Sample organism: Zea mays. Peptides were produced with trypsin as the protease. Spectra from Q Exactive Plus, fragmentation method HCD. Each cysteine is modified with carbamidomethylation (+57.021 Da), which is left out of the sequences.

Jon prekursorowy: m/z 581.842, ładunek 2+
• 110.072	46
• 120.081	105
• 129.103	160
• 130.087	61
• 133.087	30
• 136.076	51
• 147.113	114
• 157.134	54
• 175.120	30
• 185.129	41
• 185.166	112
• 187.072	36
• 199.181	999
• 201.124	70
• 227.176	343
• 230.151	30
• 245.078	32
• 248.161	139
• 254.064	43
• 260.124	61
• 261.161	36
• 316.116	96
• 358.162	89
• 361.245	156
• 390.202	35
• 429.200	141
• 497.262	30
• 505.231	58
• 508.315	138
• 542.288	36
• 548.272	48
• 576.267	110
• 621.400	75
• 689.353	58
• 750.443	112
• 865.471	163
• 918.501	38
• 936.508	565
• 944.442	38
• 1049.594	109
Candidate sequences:
  LLADELFLTK	confident, 99%
Chemical formula: C55H91N11O16
Theoretical neutral mass: 1161.6645 Da
Explained intensity: 85%
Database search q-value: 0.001
Observed mass: 1161.669 Da
Fragment assignments:
imm F	120.081
y1-H2O	129.103
y1-NH3	130.087
y1	147.113
internal LA-CO	157.134
internal LA	185.129
internal AD	187.072
a2	199.181
b2	227.176
y2-H2O	230.151
internal DE	245.078
y2	248.161
internal LF	261.161
internal ADE	316.116
internal DEL	358.162
y3	361.245
internal ELF	390.202
internal LADE	429.200
internal DELF	505.231
y4	508.315
b5	542.288
y5	621.400
y6	750.443
y7	865.471
y8-H2O	918.501
y8	936.508
y9	1049.594